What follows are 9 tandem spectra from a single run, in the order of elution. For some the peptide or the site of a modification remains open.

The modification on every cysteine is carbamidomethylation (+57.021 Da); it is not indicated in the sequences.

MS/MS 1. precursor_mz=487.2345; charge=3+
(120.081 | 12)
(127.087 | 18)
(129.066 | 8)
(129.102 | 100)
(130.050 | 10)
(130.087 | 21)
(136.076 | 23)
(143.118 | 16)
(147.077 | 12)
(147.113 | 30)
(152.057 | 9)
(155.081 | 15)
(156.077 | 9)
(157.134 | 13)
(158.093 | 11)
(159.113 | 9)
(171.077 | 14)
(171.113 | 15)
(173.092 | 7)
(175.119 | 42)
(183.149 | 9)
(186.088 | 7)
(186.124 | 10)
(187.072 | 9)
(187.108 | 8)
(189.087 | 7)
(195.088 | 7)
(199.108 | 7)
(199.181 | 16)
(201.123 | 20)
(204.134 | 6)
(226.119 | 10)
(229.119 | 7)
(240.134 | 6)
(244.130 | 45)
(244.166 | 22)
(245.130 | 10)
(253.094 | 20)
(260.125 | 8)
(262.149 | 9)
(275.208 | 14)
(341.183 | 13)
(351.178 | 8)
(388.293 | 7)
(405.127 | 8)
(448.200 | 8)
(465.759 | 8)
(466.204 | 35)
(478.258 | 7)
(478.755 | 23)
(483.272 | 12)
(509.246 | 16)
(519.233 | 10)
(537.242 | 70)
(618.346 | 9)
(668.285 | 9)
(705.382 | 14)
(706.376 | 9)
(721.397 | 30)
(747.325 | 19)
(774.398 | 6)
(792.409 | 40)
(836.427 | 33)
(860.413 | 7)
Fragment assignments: {"y1": 147.113, "y2": 275.208, "y3": 388.293, "y5": 618.346, "y6": 705.382, "y7": 792.409, "b2": 195.088, "b4": 351.178, "b5": 466.204, "b6": 537.242, "b7": 668.285, "y1-H2O": 129.102, "y1-NH3": 130.087, "y7-H2O": 774.398, "b6-H2O": 519.233, "a6": 509.246, "int. SSDD": 405.127}
First choice: HGGVDAMSSDDLKK - near certain

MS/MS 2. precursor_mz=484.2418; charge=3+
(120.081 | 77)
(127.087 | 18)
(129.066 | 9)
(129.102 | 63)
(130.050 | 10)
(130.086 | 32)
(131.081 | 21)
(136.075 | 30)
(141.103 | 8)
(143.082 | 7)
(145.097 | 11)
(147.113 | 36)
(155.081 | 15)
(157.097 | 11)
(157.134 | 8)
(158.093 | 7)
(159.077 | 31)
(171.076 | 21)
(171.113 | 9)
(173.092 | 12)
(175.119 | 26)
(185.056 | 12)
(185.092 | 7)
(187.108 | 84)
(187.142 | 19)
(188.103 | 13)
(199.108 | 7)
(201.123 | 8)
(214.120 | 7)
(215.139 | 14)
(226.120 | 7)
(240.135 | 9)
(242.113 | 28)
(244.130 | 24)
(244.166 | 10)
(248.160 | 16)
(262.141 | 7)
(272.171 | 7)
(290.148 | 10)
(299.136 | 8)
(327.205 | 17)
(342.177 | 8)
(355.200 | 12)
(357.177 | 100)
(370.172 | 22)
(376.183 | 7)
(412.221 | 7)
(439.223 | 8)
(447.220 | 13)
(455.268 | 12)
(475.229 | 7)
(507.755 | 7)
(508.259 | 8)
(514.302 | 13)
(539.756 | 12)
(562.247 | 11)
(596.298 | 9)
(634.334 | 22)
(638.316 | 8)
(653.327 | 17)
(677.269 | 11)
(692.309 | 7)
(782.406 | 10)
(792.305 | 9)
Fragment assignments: {"y1": 147.113, "y2": 248.160, "y9²⁺": 539.756, "y10²⁺": 596.298, "b2": 159.077, "y1-H2O": 129.102, "y1-NH3": 130.086, "y9-CH4SO²⁺": 507.755, "b3-H2O": 242.113, "b4-H2O": 355.200, "a2": 131.081, "y9-CH4SO²⁺+i": 508.259}
First choice: TGTLTM(+15.99)NHMTVTK - toss-up; or TGTLTMNHM(+15.99)TVTK - toss-up
Too few site-determining ions to place the modification firmly.

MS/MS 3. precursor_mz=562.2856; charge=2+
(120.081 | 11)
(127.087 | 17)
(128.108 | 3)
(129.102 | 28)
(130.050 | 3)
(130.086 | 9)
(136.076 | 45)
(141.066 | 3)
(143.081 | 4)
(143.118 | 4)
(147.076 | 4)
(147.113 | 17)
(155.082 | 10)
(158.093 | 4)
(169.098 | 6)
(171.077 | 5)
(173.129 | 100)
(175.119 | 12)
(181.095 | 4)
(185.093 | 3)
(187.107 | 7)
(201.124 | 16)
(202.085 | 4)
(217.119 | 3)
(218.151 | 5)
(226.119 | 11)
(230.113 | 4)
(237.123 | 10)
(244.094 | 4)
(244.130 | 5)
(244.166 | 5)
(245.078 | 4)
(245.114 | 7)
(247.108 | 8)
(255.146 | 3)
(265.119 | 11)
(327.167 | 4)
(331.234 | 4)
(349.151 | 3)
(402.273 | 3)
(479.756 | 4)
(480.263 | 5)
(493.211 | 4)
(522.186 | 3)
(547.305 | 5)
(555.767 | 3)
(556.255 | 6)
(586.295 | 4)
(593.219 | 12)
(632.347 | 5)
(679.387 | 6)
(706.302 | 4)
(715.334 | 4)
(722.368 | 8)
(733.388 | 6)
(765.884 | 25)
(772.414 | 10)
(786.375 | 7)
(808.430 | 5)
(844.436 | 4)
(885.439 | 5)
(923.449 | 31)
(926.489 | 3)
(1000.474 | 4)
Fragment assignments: {"y1": 147.113, "y2": 218.151, "y3": 331.234, "y4": 402.273, "y6": 679.387, "y7": 808.430, "y8": 923.449, "b2": 201.124, "y1-H2O": 129.102, "y1-NH3": 130.086, "a2": 173.129, "int. DE": 245.078, "int. YNA": 349.151, "int. DEYN": 522.186, "imm Y": 136.076}
First choice: TVDEYNALAK - near certain

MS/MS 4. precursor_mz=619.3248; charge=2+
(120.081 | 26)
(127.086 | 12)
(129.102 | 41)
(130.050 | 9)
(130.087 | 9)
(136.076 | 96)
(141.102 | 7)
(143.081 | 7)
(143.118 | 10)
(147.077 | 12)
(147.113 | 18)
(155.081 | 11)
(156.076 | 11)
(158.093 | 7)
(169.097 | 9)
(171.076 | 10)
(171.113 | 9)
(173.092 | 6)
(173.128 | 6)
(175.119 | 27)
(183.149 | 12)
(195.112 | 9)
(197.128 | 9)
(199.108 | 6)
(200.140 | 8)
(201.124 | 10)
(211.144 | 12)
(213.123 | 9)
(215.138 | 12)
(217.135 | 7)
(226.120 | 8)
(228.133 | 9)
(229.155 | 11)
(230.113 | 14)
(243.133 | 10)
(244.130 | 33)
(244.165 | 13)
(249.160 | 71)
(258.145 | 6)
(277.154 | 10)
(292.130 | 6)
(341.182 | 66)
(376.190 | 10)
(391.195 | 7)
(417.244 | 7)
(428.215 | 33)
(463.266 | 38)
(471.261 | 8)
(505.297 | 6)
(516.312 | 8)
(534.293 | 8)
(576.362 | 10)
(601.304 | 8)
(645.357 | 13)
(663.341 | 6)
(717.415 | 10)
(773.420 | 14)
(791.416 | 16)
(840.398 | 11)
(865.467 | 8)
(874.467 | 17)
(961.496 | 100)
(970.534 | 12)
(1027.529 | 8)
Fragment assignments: {"y1": 175.119, "y3": 417.244, "y4": 516.312, "y5": 645.357, "y6": 773.420, "y7": 874.467, "y8": 961.496, "b2": 277.154, "y1-NH3": 158.093, "a2": 249.160, "imm Y": 136.076}
First choice: YISTQEVLER - near certain

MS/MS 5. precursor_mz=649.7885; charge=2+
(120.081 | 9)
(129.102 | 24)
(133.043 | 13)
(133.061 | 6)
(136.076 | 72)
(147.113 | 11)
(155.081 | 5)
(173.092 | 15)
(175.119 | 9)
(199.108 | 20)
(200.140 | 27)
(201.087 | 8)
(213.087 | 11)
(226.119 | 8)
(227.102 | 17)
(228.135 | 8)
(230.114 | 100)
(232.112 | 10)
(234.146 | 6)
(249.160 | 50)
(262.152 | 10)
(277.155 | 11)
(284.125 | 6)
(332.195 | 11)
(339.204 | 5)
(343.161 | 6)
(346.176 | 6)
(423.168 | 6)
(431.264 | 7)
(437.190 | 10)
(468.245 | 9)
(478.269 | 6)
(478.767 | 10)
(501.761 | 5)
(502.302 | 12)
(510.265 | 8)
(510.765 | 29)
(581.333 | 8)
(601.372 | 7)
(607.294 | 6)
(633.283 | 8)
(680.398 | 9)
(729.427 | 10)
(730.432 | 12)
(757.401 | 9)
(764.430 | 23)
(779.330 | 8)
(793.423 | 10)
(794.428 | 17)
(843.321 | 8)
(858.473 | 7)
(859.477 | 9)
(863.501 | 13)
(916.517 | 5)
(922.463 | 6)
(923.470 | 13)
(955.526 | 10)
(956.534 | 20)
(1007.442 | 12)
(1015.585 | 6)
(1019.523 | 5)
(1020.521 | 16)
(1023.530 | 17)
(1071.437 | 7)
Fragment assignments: {"y1": 175.119, "y2": 262.152, "y7": 843.321, "y9": 1071.437, "b2": 228.135, "b3": 343.161, "y7-CH4SO": 779.330, "y9-CH4SO": 1007.442, "a2": 200.140, "imm F": 120.081}
First choice: NIDLGFDM(+15.99)DSR - very likely
Probable co-eluting peptide: LYCVYVAVGQK (2+, m/z 650.34): y1 147.113, b2 277.155, y3 332.195, y4 431.264, y5 502.302, y7 764.430, y8 863.501, y9 1023.530

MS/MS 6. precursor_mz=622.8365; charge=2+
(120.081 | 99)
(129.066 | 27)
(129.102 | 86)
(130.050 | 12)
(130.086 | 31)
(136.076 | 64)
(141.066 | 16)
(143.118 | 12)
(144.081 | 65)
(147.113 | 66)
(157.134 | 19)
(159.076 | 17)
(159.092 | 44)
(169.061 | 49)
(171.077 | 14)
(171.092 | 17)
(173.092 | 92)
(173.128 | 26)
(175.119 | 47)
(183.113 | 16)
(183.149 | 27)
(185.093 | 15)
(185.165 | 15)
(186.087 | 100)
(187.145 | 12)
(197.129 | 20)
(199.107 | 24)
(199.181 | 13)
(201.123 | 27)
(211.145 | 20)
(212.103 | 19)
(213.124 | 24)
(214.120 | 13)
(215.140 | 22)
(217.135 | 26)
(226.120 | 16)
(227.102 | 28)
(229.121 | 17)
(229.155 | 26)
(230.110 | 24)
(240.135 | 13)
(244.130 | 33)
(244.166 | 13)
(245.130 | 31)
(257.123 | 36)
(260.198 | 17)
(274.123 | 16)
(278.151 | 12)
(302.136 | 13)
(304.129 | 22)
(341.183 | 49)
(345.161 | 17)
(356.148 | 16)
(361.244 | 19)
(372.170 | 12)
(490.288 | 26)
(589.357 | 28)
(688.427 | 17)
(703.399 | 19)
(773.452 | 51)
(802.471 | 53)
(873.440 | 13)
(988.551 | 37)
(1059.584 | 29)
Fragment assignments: {"y1": 147.113, "y2": 260.198, "y3": 361.244, "y4": 490.288, "y5": 589.357, "y6": 688.427, "y7": 802.471, "y8": 988.551, "y9": 1059.584, "b2": 186.087, "b3": 257.123, "y1-H2O": 129.102, "y1-NH3": 130.086, "b2-NH3": 169.061, "int. AWN": 372.170, "imm W": 159.092}
First choice: GQAWNVVETLK - near certain

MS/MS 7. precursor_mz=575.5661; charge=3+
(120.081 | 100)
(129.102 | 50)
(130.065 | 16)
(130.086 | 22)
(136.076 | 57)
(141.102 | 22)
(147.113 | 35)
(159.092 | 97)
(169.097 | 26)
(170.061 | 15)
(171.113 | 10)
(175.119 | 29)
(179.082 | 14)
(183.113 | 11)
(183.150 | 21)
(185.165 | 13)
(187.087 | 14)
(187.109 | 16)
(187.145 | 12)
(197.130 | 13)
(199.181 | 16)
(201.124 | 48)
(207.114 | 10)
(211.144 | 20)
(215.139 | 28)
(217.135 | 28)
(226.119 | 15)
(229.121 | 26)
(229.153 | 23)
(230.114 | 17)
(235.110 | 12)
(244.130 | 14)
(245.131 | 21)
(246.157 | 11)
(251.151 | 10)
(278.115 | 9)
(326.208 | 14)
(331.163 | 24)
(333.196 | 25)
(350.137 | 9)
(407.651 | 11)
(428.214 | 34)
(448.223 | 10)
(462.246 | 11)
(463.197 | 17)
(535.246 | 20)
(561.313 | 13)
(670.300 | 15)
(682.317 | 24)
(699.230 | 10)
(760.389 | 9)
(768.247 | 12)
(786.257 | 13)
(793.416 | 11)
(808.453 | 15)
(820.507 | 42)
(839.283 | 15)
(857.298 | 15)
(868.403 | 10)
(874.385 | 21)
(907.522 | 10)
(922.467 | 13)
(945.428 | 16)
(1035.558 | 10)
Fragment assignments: {"y1": 147.113, "y2": 333.196, "y3": 448.223, "y4": 535.246, "y5": 682.317, "y6": 868.403, "b6": 699.230, "b7": 786.257, "b8": 857.298, "y1-H2O": 129.102, "y1-NH3": 130.086, "b7-H2O": 768.247, "b8-H2O": 839.283, "int. FSD": 350.137, "imm F": 120.081, "imm W": 159.092}
First choice: DDSHEDSAWFSDWK - near certain

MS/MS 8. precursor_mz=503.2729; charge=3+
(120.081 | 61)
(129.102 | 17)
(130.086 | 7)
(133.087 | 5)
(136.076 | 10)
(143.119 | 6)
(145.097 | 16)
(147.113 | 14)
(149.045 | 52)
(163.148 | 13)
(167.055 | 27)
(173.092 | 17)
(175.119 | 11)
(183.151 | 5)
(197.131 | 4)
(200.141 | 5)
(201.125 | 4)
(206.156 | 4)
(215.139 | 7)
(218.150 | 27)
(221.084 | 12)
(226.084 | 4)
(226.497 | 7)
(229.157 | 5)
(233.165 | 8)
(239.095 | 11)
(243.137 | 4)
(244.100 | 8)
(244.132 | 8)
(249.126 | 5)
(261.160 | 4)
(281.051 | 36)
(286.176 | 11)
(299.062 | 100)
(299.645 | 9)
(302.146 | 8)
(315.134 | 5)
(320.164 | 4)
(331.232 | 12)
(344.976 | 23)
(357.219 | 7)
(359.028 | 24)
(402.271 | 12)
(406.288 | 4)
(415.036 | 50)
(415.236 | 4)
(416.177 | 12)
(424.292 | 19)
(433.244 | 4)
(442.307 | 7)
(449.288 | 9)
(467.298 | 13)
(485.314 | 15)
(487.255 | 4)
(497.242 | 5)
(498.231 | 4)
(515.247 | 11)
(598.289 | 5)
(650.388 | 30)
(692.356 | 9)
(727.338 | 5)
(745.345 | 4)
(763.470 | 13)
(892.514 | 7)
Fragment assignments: {"y1": 147.113, "y2": 218.150, "y3": 331.232, "y4": 402.271, "y6": 650.388, "y7": 763.470, "y8": 892.514, "b2": 173.092, "b4": 416.177, "b5": 515.247, "b7": 745.345, "y1-H2O": 129.102, "y1-NH3": 130.086, "y2-H2O": 200.141, "y2-NH3": 201.125, "y5-H2O": 485.314, "b5-H2O": 497.242, "b6-H2O": 598.289, "a2": 145.097, "int. TAI": 286.176, "int. LFTA": 433.244, "imm F": 120.081}
First choice: TAENVTELFTAIAK - near certain

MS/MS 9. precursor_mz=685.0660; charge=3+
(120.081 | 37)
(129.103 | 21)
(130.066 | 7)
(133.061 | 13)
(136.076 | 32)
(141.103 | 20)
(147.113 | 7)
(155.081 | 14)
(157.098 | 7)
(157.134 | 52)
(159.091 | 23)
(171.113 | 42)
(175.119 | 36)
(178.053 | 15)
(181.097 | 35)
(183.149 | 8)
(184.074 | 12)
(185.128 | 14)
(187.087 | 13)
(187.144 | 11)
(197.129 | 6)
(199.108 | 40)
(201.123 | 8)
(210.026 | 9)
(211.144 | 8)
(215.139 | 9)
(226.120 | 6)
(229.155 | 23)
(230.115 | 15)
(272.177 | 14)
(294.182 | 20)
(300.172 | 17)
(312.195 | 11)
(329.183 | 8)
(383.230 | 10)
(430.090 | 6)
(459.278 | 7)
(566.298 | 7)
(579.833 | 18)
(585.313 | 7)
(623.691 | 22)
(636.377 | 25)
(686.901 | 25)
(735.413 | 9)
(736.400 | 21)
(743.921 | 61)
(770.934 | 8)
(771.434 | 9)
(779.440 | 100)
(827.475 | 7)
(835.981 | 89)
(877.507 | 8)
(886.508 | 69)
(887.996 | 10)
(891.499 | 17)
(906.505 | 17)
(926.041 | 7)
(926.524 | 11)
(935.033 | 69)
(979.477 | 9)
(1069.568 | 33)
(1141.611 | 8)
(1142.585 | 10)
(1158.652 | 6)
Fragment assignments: {"y1": 175.119, "y4": 459.278, "y11": 1158.652, "y11²⁺": 579.833, "y12²⁺": 636.377, "y13²⁺": 686.901, "y14²⁺": 743.921, "y15²⁺": 779.440, "y16²⁺": 835.981, "y17²⁺": 886.508, "y18²⁺": 935.033, "y18³⁺": 623.691, "b2": 185.128, "b4": 383.230, "y14-NH3²⁺": 735.413, "y15-NH3²⁺": 770.934, "y16-NH3²⁺": 827.475, "y18-NH3²⁺": 926.524, "b9-H2O": 877.507, "a2": 157.134, "int. PT-CO": 171.113, "int. PT-H2O": 181.097, "int. LP-CO": 183.149, "int. TL-CO": 187.144, "int. TL-H2O": 197.129, "int. PT": 199.108, "int. LP": 211.144, "int. TL": 215.139, "int. LPT-H2O": 294.182, "int. LPT": 312.195, "int. NTI": 329.183, "y15-NH3²⁺+i": 771.434}
First choice: ALPTLANTIATTAILEAGRR - near certain

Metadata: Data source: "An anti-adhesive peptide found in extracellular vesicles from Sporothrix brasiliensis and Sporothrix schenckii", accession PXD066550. The biological source of the sample is Sporothrix sp. Peptides were produced with trypsin as the protease. Spectra were acquired by HCD fragmentation; the instrument was Orbitrap Exploris 480.